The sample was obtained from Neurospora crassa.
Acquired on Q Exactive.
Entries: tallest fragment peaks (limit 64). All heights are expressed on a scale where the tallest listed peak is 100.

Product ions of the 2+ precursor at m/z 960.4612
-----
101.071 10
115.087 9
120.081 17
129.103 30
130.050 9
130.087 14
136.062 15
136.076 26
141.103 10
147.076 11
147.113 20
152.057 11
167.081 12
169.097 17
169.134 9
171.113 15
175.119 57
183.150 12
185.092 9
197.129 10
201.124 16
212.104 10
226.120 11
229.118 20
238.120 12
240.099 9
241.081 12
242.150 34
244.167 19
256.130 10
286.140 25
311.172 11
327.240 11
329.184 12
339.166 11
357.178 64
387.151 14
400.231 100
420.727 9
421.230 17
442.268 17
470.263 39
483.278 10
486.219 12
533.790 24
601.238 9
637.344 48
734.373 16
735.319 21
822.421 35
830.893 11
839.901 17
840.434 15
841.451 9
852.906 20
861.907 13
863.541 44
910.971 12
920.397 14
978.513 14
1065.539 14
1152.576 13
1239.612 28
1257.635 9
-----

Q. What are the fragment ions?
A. 175.119 (y1), 400.231 (y3), 735.319 (y6), 920.397 (y9), 229.118 (b2), 470.263 (b5), 637.344 (y6-H3PO4), 822.421 (y9-H3PO4), 978.513 (y11-H3PO4), 1065.539 (y12-H3PO4), 1152.576 (y13-H3PO4), 1239.612 (y14-H3PO4), 201.124 (a2), 442.268 (a5), 226.120 (internal GAP), 242.150 (internal LGA), 286.140 (internal DLG), 329.184 (internal GAIS), 357.178 (internal DLGA), 101.071 (immonium Q)

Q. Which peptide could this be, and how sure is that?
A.
  LDLGAISSSGVGGAPGT(+79.97)PQR: confident

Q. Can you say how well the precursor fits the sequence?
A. The calculated m/z comes out at 960.4648, for an error of -3.7 ppm.

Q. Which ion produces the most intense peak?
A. m/z 400.231 = y3; the last 3 residues (PQR), charge 1+.